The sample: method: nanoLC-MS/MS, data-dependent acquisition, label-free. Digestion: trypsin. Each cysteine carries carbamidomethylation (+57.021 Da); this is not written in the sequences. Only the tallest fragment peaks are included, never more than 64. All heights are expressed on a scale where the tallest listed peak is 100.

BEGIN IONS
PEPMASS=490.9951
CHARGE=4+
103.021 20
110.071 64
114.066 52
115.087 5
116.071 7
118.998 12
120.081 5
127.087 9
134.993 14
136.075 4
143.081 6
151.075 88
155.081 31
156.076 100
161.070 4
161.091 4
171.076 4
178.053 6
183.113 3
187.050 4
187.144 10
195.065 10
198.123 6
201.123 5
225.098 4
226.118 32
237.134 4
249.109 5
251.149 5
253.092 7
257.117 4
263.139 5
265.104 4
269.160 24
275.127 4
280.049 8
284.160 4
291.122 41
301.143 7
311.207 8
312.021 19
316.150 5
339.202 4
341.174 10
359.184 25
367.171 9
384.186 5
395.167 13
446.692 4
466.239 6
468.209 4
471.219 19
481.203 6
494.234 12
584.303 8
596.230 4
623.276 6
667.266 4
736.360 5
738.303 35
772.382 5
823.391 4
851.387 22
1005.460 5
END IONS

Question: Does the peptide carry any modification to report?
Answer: No, nothing to report.

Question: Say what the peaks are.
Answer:
156.076  y1 +H
269.160  y2 +L
384.186  y3 +D
471.219  y4 +S
584.303  y5 +L
772.382  y7 +ST
143.081  b2 +AA
395.167  b4 +DH
494.234  b5 +V
623.276  b6 +E
738.303  b7 +D
851.387  b8 +L
1005.460  b10 +PG
251.149  y2-H2O
115.087  a2
367.171  a4
466.239  a5
823.391  a8
226.118  internal PGA
316.150  internal LSD
339.202  internal LPGA
481.203  internal DHVE
110.071  Imm-H

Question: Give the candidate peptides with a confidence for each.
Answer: AADHVEDLPGALSTLSDLH [secure]

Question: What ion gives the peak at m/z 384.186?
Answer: mz=384.186; ion=y3; description=the last 3 residues (DLH), charge 1+

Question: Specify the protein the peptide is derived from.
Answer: Hemoglobin subunit alpha-1/2 (Hba1, P01946), residues 70 to 88 (shared; other genes: 4).